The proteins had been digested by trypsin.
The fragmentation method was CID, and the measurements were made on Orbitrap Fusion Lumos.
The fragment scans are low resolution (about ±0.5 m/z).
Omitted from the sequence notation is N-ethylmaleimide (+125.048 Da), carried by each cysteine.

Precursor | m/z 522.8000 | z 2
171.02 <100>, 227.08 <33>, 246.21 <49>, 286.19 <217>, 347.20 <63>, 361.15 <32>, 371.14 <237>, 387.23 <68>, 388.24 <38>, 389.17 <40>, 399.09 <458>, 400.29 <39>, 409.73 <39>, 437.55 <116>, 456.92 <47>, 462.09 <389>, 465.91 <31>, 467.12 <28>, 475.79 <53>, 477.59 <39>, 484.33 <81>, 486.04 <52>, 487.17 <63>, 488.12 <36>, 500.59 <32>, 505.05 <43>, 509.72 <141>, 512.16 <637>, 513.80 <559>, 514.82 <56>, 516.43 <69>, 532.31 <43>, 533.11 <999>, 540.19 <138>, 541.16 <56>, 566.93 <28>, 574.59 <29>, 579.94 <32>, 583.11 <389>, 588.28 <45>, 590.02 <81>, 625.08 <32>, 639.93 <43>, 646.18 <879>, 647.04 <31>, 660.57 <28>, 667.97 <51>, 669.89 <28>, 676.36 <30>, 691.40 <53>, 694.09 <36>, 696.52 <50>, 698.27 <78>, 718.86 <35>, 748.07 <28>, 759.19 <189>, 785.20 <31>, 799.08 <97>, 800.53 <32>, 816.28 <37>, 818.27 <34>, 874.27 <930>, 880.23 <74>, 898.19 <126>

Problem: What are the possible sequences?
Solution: GIDILADTVK, probability 99%

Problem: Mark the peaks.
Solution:
171.02	b2
246.21	y2
286.19	b3
347.20	y3
371.14	a4 or y7-H2O++
399.09	b4
400.29	b4 isotope
437.55	y8++
462.09	y4
512.16	b5
513.80	prec-H2O++
533.11	y5
583.11	b6
646.18	y6
647.04	y6 isotope
698.27	b7
759.19	y7
799.08	b8
874.27	y8
880.23	b9-H2O
898.19	b9

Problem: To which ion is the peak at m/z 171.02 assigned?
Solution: The identity of the m/z 171.02 peak is b2: the first 2 residues (GI), charge 1+.

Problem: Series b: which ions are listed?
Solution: b2, b3, b4, b5, b6, b7, b8 and b9.